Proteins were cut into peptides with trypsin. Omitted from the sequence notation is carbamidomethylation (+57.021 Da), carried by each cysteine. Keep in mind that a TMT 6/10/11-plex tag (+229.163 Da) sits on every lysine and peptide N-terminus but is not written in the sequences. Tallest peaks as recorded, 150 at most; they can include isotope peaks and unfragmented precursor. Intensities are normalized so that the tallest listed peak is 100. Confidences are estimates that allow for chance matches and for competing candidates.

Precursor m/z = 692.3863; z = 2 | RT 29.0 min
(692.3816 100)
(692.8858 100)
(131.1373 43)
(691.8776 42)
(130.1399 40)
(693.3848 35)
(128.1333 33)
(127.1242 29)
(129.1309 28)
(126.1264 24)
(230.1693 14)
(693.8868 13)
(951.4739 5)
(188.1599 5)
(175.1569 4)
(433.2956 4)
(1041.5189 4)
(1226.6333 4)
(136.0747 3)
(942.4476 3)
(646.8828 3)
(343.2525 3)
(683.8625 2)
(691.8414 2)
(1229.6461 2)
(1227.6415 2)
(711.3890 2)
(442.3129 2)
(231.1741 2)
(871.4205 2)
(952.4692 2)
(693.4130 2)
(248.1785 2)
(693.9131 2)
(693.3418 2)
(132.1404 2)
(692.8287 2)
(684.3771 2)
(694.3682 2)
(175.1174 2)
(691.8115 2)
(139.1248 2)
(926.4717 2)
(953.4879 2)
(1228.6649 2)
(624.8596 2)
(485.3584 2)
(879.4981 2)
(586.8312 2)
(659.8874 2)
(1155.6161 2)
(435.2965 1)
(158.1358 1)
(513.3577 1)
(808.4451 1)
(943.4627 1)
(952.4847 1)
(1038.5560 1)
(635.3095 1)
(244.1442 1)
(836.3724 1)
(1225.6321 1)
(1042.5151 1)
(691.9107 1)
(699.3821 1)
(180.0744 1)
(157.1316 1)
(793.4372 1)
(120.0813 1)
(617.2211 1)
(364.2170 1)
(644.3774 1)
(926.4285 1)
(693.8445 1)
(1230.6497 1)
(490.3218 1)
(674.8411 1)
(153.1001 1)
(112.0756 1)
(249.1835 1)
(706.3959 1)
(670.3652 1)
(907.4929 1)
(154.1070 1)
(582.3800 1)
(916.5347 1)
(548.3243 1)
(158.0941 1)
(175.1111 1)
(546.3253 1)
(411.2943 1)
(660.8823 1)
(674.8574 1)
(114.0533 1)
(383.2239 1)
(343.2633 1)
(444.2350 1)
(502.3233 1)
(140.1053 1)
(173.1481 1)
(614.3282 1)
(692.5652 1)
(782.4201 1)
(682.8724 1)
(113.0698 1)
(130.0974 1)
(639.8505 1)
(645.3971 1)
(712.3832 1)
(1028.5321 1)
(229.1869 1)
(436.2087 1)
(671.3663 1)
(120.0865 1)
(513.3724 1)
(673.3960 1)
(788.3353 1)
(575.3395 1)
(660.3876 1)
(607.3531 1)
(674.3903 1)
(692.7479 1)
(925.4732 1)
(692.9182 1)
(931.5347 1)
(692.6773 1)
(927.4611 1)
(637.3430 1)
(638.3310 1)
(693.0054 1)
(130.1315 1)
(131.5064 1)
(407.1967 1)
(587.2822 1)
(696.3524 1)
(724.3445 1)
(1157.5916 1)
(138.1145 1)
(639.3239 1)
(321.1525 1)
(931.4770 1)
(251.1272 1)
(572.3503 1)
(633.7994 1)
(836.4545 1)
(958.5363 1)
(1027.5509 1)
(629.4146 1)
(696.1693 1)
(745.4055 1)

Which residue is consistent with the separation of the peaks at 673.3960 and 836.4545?
The gap comes to 163.0585. The residue that fits is tyrosine (Y), residue mass 163.0633.

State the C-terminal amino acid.
Lysine, i.e. K.

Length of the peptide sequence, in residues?
Peptide length = 8 residues.

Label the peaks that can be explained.
433.2956: y2 +GK, 548.3243: y3 +N(deam), 711.3890: y4 +Y, 871.4205: y5 +C, 436.2087: y5 2+, 942.4476: y6 +A, 1041.5189: y7 +V, 343.2525: b1 +L, 442.3129: b2 +V, 513.3577: b3 +A, 673.3960: b4 +C, 836.4545: b5 +Y, 951.4739: b6 +N(deam), 694.3682: y4-NH3, 485.3584: a3, 645.3971: a4, 683.8625: precursor-NH3 2+, 692.3816: precursor 2+, 136.0747: Imm-Y, 230.1693: cleaved tag, 126.1264: tag reporter, 127.1242: tag reporter, 128.1333: tag reporter, 129.1309: tag reporter, 130.1315: tag reporter, 130.1399: tag reporter, 131.1373: tag reporter, 132.1404: tag reporter M+1, 231.1741: cleaved tag M+1, 952.4692: b6 M+1, 952.4847: b6 M+1, 953.4879: b6 M+2, 1042.5151: y7 M+1

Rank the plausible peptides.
{"LVACYN(deam)GK": "99%"}

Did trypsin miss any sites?
It has none.

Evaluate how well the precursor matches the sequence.
Calculation gives m/z 692.3890, hence an error of -3.8 ppm.

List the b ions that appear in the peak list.
b1, b2, b3, b4, b5 and b6.

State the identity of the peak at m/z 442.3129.
Peak m/z 442.3129 -> b2: the first 2 residues (LV), charge 1+.